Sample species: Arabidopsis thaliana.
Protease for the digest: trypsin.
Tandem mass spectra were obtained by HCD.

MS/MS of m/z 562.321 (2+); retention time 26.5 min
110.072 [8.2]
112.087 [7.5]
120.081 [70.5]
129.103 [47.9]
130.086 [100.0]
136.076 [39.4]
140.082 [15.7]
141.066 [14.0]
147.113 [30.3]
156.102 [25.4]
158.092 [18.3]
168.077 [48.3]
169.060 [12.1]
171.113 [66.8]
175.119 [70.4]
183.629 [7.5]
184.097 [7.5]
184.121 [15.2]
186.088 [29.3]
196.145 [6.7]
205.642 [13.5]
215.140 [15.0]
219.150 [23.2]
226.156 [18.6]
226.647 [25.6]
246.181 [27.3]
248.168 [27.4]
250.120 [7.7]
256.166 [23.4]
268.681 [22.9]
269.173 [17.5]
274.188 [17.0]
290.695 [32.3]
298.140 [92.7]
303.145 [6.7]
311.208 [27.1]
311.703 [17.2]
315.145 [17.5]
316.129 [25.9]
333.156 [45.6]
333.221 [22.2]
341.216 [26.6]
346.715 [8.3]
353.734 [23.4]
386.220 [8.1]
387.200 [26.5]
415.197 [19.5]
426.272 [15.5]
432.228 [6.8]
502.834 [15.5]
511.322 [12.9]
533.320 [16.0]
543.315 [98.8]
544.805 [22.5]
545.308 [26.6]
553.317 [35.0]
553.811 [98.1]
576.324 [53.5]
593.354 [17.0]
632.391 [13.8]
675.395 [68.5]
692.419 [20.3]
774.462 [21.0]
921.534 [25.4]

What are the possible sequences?
QGFVVYRVR (confidence 0.99)

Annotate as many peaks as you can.
ion	m/z
y1 +R	175.119
y2 +V	274.188
y4 +YR	593.354
y5 +V	692.419
y5^2	346.715
b2 +QG	186.088
b3 +F	333.156
b4 +V	432.228
y4-17	576.324
y5-17	675.395
y6-17	774.462
y7-17	921.534
b2-18	168.077
b2-17	169.060
b3-18	315.145
b3-17	316.129
b4-17	415.197
a2	158.092
precursor-18^2	553.317
precursor-17^2	553.811
immonium R-17	112.087
immonium F	120.081
immonium Y	136.076

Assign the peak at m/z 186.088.
That's b2 at m/z 186.088, in other words the first 2 residues (QG), charge 1+.